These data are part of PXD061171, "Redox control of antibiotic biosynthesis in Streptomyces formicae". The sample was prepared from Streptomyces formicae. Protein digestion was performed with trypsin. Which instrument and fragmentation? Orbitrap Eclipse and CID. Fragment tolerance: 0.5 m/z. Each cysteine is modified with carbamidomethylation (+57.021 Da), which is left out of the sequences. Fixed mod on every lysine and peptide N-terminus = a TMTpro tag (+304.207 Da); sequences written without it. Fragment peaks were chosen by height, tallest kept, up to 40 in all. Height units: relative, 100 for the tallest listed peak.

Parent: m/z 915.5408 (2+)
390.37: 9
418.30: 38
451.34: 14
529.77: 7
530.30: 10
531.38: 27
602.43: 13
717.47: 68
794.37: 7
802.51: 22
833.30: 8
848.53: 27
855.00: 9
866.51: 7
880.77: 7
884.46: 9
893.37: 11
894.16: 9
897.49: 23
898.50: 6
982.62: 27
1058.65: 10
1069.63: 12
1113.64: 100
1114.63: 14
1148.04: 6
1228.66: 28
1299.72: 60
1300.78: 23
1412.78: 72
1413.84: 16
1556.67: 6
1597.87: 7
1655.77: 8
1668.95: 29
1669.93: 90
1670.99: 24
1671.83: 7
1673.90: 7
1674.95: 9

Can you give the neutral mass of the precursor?
Using (m/z − 1.00728) × 2, the mass is 1829.067 Da.

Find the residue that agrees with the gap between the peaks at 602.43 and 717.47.
The difference is 115.04, which corresponds to aspartate (D), residue mass 115.03.

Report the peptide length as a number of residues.
A total of 13 residues.

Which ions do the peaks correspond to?
530.30 [y4], 982.62 [y8], 1113.64 [y9 +M], 1228.66 [y10 +D], 1299.72 [y11 +A], 1412.78 [y12 +I], 418.30 [b1 +L], 531.38 [b2 +I], 602.43 [b3 +A], 717.47 [b4 +D], 848.53 [b5 +M], 1058.65 [b7 +PI], 1300.78 [b9 +LE], 1413.84 [b10 +L], 390.37 [a1], 1114.63 [y9 M+1]

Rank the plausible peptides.
LIADMPILELIER [confident, 99%]